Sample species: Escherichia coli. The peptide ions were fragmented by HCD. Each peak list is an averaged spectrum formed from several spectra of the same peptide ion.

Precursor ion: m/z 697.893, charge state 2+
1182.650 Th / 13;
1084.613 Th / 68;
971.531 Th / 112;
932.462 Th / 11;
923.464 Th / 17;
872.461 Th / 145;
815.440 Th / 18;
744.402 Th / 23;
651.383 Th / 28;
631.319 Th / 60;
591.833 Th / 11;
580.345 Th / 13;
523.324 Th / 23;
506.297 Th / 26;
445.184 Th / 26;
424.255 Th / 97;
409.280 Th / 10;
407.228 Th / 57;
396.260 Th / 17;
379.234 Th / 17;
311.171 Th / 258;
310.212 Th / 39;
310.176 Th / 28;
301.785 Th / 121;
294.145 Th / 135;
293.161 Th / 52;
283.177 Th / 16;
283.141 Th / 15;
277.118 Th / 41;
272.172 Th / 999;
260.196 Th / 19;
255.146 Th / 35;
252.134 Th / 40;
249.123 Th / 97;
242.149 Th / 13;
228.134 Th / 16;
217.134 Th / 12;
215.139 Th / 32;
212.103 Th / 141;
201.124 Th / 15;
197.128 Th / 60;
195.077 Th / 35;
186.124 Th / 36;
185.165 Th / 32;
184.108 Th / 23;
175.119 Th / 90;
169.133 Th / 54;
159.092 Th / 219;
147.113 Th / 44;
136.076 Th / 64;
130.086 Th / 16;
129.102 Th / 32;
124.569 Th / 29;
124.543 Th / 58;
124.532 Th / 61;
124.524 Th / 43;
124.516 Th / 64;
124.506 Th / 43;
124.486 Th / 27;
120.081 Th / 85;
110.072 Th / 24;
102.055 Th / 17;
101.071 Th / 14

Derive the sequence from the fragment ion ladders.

The neutral mass is 1393.771 Da for the 2+ precursor at m/z 697.893.

y series from the C-terminal end, starting value H2O + H+ (19.018):
y1 175.119: +156.101 = R
y2 272.172: +97.053 = P
y(n) 631.319: +359.147 = unidentified residues
y(n) 744.402: +113.083 = L/I
y(n) 815.440: +71.038 = A
y(n) 872.461: +57.021 = G
y(n) 971.531: +99.070 = V
y(n) 1084.613: +113.082 = L/I
From: last y ion; to: whole peptide (MH+); difference: 310.17 = unidentified residues

b ions: N-terminus first, starting mass one proton (1.007):
b2 212.103: +211.096 = perhaps N + P (order unknown)
b3 311.171: +99.068 = V
b4 424.255: +113.084 = L/I
b5 523.324: +99.069 = V
b6 580.345: +57.021 = G
b7 651.383: +71.038 = A

So far the sequence reads [211.096]VLVGAL[359.147]PR, with masses in place of the unread parts. Leu and Ile weigh the same, so both are written L.

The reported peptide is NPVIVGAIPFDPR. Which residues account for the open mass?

211.096: NP, 211.096 by calculation
359.147: PFD, 359.148 by calculation
Peptide mass: 1393.772 Da (calculated).

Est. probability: 0.99
Assigned peaks: immonium F = 120.081, internal PV-CO = 169.133, y1 = 175.119, a2 = 184.108, b2-NH3 = 195.077, internal PV = 197.128, b2 = 212.103, internal VGA = 228.134, internal GAI = 242.149, y2-NH3 = 255.146, y2 = 272.172, a3 = 283.177, b3-H2O = 293.161, b3-NH3 = 294.145, internal PVI = 310.212, b3 = 311.171, a4 = 396.260, b4-NH3 = 407.228, internal PVIV = 409.280, b4 = 424.255, b5-NH3 = 506.297, b5 = 523.324, b6 = 580.345, y5 = 631.319, b7 = 651.383, y6 = 744.402, y7 = 815.440, y8 = 872.461, y9 = 971.531, y10 = 1084.613